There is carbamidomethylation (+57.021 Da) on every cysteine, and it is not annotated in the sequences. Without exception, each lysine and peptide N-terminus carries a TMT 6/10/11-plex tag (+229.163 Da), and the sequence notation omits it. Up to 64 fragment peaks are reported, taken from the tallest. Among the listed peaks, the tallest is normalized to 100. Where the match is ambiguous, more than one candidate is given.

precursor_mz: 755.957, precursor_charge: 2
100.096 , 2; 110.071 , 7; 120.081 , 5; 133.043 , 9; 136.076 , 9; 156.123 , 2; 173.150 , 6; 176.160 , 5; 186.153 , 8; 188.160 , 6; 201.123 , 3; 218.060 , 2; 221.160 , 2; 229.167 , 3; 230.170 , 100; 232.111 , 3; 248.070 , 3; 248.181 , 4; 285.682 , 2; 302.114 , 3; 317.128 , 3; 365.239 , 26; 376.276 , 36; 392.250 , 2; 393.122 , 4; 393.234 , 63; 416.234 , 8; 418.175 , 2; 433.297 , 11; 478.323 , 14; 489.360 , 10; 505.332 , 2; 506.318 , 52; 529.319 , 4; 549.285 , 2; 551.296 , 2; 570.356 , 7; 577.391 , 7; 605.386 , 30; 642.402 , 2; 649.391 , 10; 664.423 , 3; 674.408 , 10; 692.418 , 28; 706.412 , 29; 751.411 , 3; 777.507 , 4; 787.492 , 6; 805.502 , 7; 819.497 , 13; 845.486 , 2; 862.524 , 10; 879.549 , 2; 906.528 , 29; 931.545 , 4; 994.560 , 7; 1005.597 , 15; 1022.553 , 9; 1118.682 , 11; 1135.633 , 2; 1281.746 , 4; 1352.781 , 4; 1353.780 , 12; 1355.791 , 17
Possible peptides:
  YLVSLGCIK: very strong
PTMs: only the fixed ones
Formula: C64[13C]8H121N13[15N]2O17S
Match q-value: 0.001
Protein: Importin subunit alpha-7 (KPNA6, O60684)
Residues: 416-424
Protein's organism: Homo sapiens
Fragment annotation:
230.170: intact tag
393.234: b1
506.318: b2
376.276: y1
605.386: b3
706.412: y4
906.528: y6
692.418: b4
365.239: a1
1005.597: y7
478.323: a2
819.497: y5
1118.682: y8
862.524: b6
489.360: y2
674.408: b4-18
649.391: y3
1022.553: b7
133.043: C(cam) immonium
136.076: Y immonium
994.560: a7
577.391: a3
805.502: b5
787.492: b5-18
777.507: a5
664.423: a4
201.123: SL internal
218.060: GC internal
1135.633: b8
418.175: SLGC internal

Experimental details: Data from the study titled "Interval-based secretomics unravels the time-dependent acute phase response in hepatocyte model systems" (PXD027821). Sample: Homo sapiens. Secretomes dried, processed by SP3, digested with trypsin/LysC, TMT-labelled, pooled, high-pH reversed-phase fractionated into 8 fractions; nanoLC C18 50 cm, DDA on Q Exactive Plus or Orbitrap Fusion Lumos. Sample details: material: secretome (cell culture supernatant). Protease: trypsin.